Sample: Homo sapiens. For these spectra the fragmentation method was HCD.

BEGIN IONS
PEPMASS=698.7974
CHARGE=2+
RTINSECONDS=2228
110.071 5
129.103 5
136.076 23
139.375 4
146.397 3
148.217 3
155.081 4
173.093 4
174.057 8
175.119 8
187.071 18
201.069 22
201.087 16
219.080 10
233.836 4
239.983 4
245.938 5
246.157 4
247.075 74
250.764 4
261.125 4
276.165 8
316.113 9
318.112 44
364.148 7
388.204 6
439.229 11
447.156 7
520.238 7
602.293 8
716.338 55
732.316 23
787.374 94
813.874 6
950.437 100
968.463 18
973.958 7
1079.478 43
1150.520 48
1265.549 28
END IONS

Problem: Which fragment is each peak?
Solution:
y1 +R	175.119
y2 +T	276.165
y3 +Y	439.229
y4 +Y	602.293
y5 +N	716.338
y6 +A	787.374
y7 +Y	950.437
y8 +E	1079.478
y9 +A	1150.520
y10 +D	1265.549
b2 +MD	247.075
b3 +A	318.112
b4 +E	447.156
a2	219.080
int. AE-CO	173.093
int. DA	187.071
int. AE	201.087
int. DAE	316.113
int. AEY	364.148
imm Y	136.076

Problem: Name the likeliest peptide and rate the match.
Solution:
* MDAEYANYYTR: 0.99

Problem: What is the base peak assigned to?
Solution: The signal at m/z 950.437 is annotated y7: the last 7 residues (YANYYTR), charge 1+.

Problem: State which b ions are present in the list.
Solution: b2, b3 and b4.

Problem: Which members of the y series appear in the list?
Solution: y1, y2, y3, y4, y5, y6, y7, y8, y9 and y10.